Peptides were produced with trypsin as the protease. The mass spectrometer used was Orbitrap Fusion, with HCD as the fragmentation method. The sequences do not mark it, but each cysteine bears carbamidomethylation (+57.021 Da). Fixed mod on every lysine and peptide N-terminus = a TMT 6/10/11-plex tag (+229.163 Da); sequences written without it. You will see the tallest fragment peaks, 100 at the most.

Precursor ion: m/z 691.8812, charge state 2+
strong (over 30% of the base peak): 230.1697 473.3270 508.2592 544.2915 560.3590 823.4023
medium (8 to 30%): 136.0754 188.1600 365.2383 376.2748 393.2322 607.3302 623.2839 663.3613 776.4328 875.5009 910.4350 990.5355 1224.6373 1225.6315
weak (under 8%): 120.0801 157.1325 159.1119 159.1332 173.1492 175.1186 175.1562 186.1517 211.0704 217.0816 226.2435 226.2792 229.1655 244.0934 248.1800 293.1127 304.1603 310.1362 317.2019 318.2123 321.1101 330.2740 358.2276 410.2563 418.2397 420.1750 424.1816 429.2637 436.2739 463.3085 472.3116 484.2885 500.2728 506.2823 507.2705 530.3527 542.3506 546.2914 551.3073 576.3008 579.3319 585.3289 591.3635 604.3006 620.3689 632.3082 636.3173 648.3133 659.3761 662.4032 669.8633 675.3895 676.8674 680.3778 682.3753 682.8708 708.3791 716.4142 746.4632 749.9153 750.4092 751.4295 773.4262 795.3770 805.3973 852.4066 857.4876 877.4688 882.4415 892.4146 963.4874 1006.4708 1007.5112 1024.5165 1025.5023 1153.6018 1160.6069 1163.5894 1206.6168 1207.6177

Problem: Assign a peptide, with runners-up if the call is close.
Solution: YDVTDSPK (99%)

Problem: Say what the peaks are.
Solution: 376.2748 [y1+]; 473.3270 [y2+]; 560.3590 [y3+]; 675.3895 [y4+]; 776.4328 [y5+]; 875.5009 [y6+]; 990.5355 [y7+]; 393.2322 [b1+]; 508.2592 [b2+]; 607.3302 [b3+]; 708.3791 [b4+]; 823.4023 [b5+]; 910.4350 [b6+]; 542.3506 [y3-H2O+]; 857.4876 [y6-H2O+]; 805.3973 [b5-H2O+]; 892.4146 [b6-H2O+]; 365.2383 [a1+]; 579.3319 [a3+]; 680.3778 [a4+]; 882.4415 [a6+]; 682.8708 [prec-H2O++]; 217.0816 [int TD]; 136.0754 [immonium Y]; 230.1697 [intact tag]

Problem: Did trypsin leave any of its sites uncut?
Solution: None were missed.

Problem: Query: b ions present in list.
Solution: b1, b2, b3, b4, b5 and b6.

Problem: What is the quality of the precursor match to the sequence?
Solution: The m/z should be 691.8820 in theory, so the error is -1.2 ppm.

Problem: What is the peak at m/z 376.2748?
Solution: m/z: 376.2748 | Ion: y1+ | Description: the last residue (K), charge 1+